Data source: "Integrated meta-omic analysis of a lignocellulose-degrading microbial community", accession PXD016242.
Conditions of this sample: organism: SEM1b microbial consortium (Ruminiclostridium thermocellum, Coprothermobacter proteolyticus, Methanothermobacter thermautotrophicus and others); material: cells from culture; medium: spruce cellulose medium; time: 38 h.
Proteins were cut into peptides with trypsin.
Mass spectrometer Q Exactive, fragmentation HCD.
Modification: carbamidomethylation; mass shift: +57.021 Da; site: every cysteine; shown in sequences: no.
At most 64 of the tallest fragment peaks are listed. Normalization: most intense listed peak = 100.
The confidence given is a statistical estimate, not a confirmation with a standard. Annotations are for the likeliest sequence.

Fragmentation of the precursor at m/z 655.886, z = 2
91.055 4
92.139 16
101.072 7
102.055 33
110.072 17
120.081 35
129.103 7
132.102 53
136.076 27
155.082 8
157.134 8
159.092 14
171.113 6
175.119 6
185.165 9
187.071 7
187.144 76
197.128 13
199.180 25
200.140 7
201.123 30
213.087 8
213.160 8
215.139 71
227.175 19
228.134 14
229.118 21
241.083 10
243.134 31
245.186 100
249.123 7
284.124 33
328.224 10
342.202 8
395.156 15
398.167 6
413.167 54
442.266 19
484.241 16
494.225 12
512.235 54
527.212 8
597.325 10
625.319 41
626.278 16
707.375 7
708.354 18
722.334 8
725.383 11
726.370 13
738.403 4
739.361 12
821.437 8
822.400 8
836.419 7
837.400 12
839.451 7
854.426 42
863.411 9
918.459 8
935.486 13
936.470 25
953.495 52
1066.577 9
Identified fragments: 132.102: y_1, 245.186: y_2, 215.139: b_2, 328.224: b_3, 442.266: b_4, 725.383: b_7, 854.426: b_8, 953.495: b_9, 1066.577: b_10, 227.175: y_2-H2O, 197.128: b_2-H2O, 707.375: b_7-H2O, 708.354: b_7-NH3, 836.419: b_8-H2O, 837.400: b_8-NH3, 935.486: b_9-H2O, 936.470: b_9-NH3, 187.144: a_2, 155.082: PG internal, 185.165: VI-CO internal, 187.071: GE internal, 200.140: LN-CO internal, 201.123: EV-CO internal, 213.160: VI internal, 228.134: LN internal, 229.118: EV internal, 284.124: PGE internal, 342.202: EVI internal, 398.167: NPGE internal, 413.167: PGEE internal, 512.235: PGEEV internal, 625.319: PGEEVI internal, 102.055: immonium E
Best hit: TLLNPGEEVIIL
Posterior probability: 0.99
Elemental formula: C60H103N13O19
Cleavages seen: 8 of 11
Organism: Acetivibrio thermocellus
Neutral mass: 1309.757 Da
Stretches of unproven order: T1-L2, P5-E7